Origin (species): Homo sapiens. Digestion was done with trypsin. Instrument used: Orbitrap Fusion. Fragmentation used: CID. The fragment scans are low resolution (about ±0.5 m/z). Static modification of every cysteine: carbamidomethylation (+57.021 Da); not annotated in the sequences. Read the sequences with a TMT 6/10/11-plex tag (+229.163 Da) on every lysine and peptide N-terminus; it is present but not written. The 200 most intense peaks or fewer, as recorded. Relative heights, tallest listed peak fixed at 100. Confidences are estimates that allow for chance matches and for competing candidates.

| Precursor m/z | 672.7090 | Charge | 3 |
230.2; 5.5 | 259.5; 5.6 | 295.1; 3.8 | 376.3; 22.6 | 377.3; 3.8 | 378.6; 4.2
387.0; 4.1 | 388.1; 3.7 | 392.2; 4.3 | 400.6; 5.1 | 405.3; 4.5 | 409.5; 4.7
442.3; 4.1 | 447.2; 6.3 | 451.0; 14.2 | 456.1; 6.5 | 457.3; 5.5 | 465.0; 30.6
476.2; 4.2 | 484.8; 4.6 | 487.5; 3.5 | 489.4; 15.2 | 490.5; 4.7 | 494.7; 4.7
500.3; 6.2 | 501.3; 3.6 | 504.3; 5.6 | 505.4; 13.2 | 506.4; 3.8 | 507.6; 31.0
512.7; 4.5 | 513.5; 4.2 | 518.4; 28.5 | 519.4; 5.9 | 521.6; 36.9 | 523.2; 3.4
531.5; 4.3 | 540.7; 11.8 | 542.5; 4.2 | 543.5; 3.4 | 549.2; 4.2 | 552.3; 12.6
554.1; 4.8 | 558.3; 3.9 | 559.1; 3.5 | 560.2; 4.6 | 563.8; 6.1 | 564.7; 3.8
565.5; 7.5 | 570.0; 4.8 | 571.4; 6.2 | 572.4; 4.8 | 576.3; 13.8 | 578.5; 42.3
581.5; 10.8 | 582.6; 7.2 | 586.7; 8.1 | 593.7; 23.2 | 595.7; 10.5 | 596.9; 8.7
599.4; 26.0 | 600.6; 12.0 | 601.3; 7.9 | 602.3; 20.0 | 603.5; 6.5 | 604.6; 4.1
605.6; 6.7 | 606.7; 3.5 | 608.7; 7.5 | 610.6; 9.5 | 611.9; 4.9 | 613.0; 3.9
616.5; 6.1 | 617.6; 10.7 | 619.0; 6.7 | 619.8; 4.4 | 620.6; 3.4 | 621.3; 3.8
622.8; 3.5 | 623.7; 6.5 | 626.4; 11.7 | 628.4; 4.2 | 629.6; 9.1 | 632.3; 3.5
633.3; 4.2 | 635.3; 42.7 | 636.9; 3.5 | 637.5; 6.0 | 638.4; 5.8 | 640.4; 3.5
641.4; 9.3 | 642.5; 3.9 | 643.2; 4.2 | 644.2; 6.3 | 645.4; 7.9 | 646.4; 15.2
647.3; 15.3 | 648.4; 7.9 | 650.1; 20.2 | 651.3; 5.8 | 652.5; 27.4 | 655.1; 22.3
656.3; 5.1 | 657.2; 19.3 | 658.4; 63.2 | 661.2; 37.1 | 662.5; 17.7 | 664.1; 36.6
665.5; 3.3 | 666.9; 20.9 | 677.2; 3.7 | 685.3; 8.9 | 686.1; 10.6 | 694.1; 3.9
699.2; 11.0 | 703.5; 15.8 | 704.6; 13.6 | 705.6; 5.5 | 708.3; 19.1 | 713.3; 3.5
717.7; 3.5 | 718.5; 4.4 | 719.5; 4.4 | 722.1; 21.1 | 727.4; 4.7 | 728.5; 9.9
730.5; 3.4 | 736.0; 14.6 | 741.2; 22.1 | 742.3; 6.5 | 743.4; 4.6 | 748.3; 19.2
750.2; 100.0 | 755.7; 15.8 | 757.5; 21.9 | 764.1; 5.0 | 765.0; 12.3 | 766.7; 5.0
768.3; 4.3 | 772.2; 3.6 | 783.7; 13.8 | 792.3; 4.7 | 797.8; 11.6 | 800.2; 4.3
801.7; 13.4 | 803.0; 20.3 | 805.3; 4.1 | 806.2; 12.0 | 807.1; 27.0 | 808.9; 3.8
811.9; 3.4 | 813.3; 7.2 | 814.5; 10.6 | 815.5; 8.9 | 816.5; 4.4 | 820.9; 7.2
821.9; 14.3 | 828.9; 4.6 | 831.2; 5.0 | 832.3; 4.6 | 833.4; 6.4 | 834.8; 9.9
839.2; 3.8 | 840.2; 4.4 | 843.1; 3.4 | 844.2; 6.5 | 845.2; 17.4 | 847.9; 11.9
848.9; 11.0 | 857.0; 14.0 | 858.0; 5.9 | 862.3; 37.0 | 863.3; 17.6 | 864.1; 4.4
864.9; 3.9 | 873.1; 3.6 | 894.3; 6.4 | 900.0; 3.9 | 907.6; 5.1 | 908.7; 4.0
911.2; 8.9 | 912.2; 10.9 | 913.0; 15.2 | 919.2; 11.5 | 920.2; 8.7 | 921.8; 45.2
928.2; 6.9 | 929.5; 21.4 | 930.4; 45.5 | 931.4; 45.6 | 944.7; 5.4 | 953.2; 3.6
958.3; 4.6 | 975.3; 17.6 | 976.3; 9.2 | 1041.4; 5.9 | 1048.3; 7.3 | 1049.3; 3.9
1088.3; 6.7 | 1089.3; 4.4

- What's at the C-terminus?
  Arginine, R.

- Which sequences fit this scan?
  {"MRVPSQLLNTELTER": 0.99}

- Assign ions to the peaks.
  * 405.3 = y3
* 465.0 = b6(2+)
* 518.4 = y4
* 519.4 = y4 isotope
* 521.6 = b7(2+)
* 599.4 = b3-NH3
* 600.6 = b3-NH3 isotope
* 616.5 = b3
* 635.3 = b9(2+)
* 647.3 = y5
* 648.4 = y5 isotope
* 652.5 = y11(2+)
* 666.9 = prec-H2O(3+)
* 713.3 = b4
* 748.3 = y6
* 750.2 = b11(2+)
* 857.0 = b13(2+)
* 862.3 = y7
* 863.3 = y7 isotope
* 921.8 = b14(2+)

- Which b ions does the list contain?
  b3, b4, b6, b7, b9, b11, b13 and b14.

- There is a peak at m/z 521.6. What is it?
  What appears at m/z 521.6 is b7(2+), namely the first 7 residues (MRVPSQL), charge 2+.

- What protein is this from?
  Peroxidasin homolog (PXDN, Q92626), residues 1128 to 1142.

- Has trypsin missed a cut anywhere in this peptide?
  1, located after R2.